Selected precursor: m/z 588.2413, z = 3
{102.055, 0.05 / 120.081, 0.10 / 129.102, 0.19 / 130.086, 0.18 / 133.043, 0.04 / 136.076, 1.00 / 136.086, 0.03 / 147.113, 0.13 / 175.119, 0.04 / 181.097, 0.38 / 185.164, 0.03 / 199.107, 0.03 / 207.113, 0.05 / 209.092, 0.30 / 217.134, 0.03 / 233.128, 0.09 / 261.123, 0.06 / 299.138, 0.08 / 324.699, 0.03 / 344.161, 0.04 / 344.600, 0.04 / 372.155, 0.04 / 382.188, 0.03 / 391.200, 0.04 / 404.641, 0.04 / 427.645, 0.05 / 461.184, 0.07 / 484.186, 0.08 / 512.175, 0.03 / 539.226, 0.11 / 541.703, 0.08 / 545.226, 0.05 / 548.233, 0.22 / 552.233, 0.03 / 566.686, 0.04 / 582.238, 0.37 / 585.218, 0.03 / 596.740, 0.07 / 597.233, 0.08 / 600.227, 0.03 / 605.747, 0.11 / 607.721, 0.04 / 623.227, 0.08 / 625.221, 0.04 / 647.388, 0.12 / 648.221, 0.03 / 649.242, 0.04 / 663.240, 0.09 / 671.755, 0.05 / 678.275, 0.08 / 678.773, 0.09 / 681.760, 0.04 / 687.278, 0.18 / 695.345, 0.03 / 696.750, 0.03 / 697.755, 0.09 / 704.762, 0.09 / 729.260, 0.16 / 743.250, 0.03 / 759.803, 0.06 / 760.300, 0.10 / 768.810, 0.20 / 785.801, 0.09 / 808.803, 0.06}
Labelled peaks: y1 147.113; y10^2 605.747; y11^2 687.278; y12^2 768.810; y13^3 545.226; y1-H2O 129.102; y1-NH3 130.086; y10-H2O^2 596.740; y10-NH3^2 597.233; y11-H2O^2 678.275; y12-H2O^2 759.803; y12-NH3^2 760.300; b2-H2O 209.092; b3-H2O 372.155; a1 102.055; a2 199.107; p-H2O^3 582.238; PY-CO internal 233.128; PY internal 261.123; imm(F) 120.081; imm(C(cam)) 133.043; imm(Y) 136.076; y11-H2O^2+i 678.773
Peptide matches:
* EPYYDYAGAFQC[+57.0215]LK and a calcium ion in place of two protons (+37.947 Da), position not fixed by the fragments, probability 40%

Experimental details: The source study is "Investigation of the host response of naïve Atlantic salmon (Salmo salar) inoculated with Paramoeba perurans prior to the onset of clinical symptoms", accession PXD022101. The sample was taken from Salmo salar. Sample details: material: blood serum. Protein cleavage by trypsin. These are HCD spectra acquired on Q Exactive.